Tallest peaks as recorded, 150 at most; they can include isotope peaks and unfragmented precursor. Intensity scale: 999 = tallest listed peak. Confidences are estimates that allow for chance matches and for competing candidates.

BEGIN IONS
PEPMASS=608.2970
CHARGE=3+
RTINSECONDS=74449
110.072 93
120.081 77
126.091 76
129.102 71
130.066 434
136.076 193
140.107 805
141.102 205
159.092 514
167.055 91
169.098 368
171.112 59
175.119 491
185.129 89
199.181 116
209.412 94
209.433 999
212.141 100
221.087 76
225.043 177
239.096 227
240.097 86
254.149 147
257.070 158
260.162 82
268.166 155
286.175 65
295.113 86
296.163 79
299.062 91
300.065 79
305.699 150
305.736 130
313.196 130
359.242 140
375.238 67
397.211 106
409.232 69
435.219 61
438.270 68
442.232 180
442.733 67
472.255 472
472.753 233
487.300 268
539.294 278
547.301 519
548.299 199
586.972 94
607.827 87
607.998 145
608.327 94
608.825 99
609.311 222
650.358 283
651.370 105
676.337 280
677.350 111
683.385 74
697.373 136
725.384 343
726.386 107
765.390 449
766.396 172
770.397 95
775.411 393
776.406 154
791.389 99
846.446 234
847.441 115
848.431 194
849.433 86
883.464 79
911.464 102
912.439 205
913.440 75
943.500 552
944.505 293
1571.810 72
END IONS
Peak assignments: 175.119 y1 | 359.242 y2 | 487.300 y3 | 650.358 y4 | 765.390 y5 | 912.439 y6 | 313.196 b3 | 539.294 b5 | 725.384 b6 | 911.464 b7 | 848.431 y6-CH4SO | 129.102 a2 | 883.464 a7 | 136.076 imm Y | 159.092 imm W | 726.386 b6+i | 766.396 y5+i | 849.433 y6-CH4SO+i | 913.440 y6+i
Candidates:
  VGRPEWWM(+15.99)DYQK(+56.03)R, probability 90%
Modifications: oxidation on M8 and propionylation on K12 | Formula: C83H119N23O22S | Error: +3.9 ppm | Backbone bonds with an ion: 9 of 12 | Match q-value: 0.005 | Source protein: Proenkephalin-A (PENK, P01210) | Protein positions: 217-229 | Taxon: Homo sapiens

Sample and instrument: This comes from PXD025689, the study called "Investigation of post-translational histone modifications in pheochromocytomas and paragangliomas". Organism of origin: Homo sapiens. Global histone post-translational modifications were profiled in formalin-fixed paraffin-embedded pheochromocytoma and paraganglioma tumours of known genetic aetiology, to complement DNA methylation data. The design compares Cluster 1A (succinate dehydrogenase-deficient, SDHx) tumours with tumours of other classes, plus one normal adrenal medulla control. Conditions of this sample: extract: histone enrichment, propionylation and phenyl isocyanate derivatisation. enzyme=trypsin. The mass spectrometer used for acquisition was Q Exactive HF.